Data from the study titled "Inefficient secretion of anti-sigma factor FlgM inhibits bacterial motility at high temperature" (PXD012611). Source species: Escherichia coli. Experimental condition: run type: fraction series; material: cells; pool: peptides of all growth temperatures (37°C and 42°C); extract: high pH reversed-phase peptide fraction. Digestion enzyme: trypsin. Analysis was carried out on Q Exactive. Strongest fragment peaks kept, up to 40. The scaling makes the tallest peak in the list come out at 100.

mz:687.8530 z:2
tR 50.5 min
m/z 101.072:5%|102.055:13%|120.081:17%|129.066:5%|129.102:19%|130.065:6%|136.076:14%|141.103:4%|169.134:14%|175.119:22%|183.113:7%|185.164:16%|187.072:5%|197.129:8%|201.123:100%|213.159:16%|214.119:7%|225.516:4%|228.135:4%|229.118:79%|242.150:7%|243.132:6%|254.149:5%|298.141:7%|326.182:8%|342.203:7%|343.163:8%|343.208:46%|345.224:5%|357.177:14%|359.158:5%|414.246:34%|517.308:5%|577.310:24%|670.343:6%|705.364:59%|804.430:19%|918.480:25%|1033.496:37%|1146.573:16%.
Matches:
#1 DLLDNVQYAPAR 0.99
Mods: none
Formula: C60H95N17O20
Theoretical neutral mass: 1373.6939 Da
Precursor error: -1.8 ppm
Backbone bonds with an ion: 9 of 11
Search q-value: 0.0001
Organism: Escherichia coli
Measured neutral mass: 1373.691 Da
Residues whose order the peaks leave open: D1-L2, P10-A11
Peaks accounted for:
201.123 a2
229.118 b2
705.364 y6
343.208 y3
1033.496 y9
414.246 y4
918.480 y8
577.310 y5
175.119 y1
804.430 y7
1146.573 y10
136.076 Y immonium
326.182 y3-NH3
343.163 int(LDN)
342.203 b3
214.119 int(NV)
670.343 b6
101.072 Q immonium
228.135 int(VQ)